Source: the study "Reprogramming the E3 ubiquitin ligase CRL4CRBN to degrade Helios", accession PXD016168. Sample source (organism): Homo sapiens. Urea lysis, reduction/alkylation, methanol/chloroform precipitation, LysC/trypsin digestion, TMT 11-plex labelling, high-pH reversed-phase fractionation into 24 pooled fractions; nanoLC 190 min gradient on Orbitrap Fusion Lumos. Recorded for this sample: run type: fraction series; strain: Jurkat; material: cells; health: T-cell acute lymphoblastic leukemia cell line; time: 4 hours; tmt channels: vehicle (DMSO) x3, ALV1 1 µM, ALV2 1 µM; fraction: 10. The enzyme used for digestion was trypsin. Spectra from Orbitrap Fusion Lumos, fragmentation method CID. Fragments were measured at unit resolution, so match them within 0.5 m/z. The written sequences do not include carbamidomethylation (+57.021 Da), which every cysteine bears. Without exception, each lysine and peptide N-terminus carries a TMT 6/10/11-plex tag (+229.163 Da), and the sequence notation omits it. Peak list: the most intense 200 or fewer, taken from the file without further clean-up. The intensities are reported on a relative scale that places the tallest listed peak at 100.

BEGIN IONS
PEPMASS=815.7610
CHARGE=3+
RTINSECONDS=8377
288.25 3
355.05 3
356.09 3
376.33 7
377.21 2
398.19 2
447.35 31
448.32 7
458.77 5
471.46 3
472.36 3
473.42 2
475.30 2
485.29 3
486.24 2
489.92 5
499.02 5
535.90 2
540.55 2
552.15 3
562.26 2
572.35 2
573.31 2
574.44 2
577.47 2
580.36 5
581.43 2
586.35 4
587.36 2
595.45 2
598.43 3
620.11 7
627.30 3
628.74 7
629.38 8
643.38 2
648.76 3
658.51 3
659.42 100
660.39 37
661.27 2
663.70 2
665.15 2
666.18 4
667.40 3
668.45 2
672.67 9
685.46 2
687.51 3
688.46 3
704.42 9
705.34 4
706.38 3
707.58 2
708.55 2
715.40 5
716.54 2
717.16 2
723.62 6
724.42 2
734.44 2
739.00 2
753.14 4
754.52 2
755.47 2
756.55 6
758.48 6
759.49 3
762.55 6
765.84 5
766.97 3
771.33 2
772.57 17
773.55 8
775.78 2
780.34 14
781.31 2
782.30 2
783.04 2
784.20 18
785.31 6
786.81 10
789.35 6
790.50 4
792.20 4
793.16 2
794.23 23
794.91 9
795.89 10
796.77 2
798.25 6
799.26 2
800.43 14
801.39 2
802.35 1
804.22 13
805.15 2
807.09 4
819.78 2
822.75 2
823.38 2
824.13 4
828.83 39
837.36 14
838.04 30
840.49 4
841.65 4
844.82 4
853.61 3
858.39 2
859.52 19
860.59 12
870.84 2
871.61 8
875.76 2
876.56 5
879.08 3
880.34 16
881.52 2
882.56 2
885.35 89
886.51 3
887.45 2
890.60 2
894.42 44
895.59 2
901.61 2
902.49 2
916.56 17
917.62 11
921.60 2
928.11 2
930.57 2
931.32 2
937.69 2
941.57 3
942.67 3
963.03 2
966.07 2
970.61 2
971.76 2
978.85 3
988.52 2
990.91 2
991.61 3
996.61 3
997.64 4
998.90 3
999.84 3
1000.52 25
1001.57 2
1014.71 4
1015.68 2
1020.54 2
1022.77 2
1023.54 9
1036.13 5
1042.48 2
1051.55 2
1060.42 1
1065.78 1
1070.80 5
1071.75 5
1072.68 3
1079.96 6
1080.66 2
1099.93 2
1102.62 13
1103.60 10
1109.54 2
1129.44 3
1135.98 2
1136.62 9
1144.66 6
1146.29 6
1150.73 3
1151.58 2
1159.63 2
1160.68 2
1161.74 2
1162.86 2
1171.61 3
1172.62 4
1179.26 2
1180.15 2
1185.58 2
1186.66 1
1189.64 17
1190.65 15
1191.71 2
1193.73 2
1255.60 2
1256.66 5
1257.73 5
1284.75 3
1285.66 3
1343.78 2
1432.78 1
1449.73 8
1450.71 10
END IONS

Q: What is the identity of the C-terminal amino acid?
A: The residue is lysine (K).

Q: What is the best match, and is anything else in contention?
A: DNGGMLVWSPYHSIPDAK 99%

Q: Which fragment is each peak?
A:
  376.33 y1
  377.21 y1 M+1
  447.35 y2
  448.32 y2 M+1
  573.31 b4
  659.42 y4
  660.39 y4 M+1
  672.67 y10²⁺
  704.42 b5
  705.34 b5 M+1
  754.52 y5-H2O
  772.57 y5
  773.55 y5 M+1
  794.23 b12²⁺
  800.43 b6-NH3
  801.39 b6-NH3 M+1
  828.83 b13-H2O²⁺ or b13-NH3²⁺
  837.36 b13²⁺
  859.52 y6
  860.59 y6 M+1
  885.35 b14-H2O²⁺ or b14-NH3²⁺
  894.42 b14²⁺
  916.56 b7
  917.62 b7 M+1
  996.61 y7
  1102.62 b8
  1103.60 b8 M+1
  1189.64 b9
  1190.65 b9 M+1
  1256.66 y9
  1449.73 b11

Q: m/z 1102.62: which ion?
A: Identity of m/z 1102.62: b8 - the first 8 residues (DNGGMLVW), charge 1+.